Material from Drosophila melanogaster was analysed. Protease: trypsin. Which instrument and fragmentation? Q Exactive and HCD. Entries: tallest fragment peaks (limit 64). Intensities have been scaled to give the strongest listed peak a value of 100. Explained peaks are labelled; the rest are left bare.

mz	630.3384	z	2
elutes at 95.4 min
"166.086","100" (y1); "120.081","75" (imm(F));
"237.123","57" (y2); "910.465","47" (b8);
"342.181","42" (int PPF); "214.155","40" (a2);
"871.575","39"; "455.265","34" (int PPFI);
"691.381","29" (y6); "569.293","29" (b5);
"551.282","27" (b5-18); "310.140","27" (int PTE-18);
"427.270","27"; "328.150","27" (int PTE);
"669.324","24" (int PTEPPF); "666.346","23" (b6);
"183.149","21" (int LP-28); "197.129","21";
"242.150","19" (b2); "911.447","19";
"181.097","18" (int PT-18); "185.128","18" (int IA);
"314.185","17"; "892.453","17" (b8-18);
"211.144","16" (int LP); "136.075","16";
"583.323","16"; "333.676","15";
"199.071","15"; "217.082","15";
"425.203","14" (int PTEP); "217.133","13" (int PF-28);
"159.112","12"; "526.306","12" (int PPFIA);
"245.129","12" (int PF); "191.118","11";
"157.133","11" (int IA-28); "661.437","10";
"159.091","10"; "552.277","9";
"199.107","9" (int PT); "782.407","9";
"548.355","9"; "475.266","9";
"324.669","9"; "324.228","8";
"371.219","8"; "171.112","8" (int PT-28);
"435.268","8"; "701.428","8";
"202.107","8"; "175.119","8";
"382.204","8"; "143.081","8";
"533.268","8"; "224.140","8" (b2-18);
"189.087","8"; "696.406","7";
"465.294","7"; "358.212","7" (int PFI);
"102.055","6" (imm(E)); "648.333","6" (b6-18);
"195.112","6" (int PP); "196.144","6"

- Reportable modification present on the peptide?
  None.

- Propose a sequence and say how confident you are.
  QLPTEPPFIAF
Confidence in the match: firm, 99%
Also possible: none in contention

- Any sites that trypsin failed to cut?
  There are none.

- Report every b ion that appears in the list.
  b2, b5, b6 and b8.

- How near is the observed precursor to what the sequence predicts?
  Taking 630.3372 as the calculated m/z, the error equals +2.0 ppm.

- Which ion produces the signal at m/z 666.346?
  The ion at m/z 666.346 is b6, corresponding to the first 6 residues (QLPTEP), charge 1+.